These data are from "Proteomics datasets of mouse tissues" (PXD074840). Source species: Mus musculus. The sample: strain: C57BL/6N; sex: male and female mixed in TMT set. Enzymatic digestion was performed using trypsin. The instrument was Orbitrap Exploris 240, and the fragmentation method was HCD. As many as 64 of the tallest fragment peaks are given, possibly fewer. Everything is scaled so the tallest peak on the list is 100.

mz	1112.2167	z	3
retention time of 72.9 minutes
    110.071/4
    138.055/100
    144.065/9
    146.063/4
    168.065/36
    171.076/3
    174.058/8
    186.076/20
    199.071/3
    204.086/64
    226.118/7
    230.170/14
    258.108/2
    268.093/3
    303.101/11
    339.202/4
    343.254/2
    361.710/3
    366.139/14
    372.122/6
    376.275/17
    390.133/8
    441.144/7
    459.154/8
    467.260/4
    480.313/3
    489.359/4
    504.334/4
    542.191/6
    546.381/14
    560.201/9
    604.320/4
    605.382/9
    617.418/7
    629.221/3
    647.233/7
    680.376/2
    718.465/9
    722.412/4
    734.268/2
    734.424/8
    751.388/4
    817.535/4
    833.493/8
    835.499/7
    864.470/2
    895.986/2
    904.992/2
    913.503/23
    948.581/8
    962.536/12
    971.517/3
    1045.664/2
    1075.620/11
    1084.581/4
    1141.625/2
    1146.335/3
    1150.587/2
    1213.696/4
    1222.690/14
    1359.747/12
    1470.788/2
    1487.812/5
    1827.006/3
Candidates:
- [+42.0106]-MESSTSSSGSALGAVDPQLQHFIEVETQK[+229.1629]: very high
PTMs: acetylation on the N-terminus and a TMT 6/10/11-plex tag on K29
Mass error: +1.4 ppm
Bond coverage: 15 of 28
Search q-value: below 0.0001
Protein's organism: Mus musculus
Residues whose order the peaks leave open: S4-L12, G13-D16, P17-L19
Ion assignments:
    110.071/4 (immonium H)
    138.055/100 (unassigned)
    144.065/9 (unassigned)
    146.063/4 (a1)
    168.065/36 (unassigned)
    171.076/3 (unassigned)
    174.058/8 (b1)
    186.076/20 (unassigned)
    199.071/3 (unassigned)
    204.086/64 (unassigned)
    226.118/7 (unassigned)
    230.170/14 (intact tag)
    258.108/2 (unassigned)
    268.093/3 (unassigned)
    303.101/11 (b2)
    339.202/4 (internal PQL)
    343.254/2 (unassigned)
    361.710/3 (unassigned)
    366.139/14 (unassigned)
    372.122/6 (b3-H2O)
    376.275/17 (y1)
    390.133/8 (b3)
    441.144/7 (unassigned)
    459.154/8 (b4-H2O)
    467.260/4 (internal PQLQ)
    480.313/3 (unassigned)
    489.359/4 (unassigned)
    504.334/4 (y2)
    542.191/6 (unassigned)
    546.381/14 (unassigned)
    560.201/9 (b5-H2O)
    604.320/4 (internal PQLQH)
    605.382/9 (y3)
    617.418/7 (unassigned)
    629.221/3 (unassigned)
    647.233/7 (b6-H2O)
    680.376/2 (y9^2+)
    718.465/9 (unassigned)
    722.412/4 (unassigned)
    734.268/2 (b7-H2O)
    734.424/8 (y4)
    751.388/4 (internal PQLQHF)
    817.535/4 (unassigned)
    833.493/8 (y5)
    835.499/7 (unassigned)
    864.470/2 (unassigned)
    895.986/2 (unassigned)
    904.992/2 (y13-NH3^2+)
    913.503/23 (y13^2+)
    948.581/8 (unassigned)
    962.536/12 (y6)
    971.517/3 (unassigned)
    1045.664/2 (unassigned)
    1075.620/11 (y7)
    1084.581/4 (y17^2+)
    1141.625/2 (unassigned)
    1146.335/3 (unassigned)
    1150.587/2 (unassigned)
    1213.696/4 (unassigned)
    1222.690/14 (y8)
    1359.747/12 (y9)
    1470.788/2 (y10-NH3)
    1487.812/5 (y10)
    1827.006/3 (unassigned)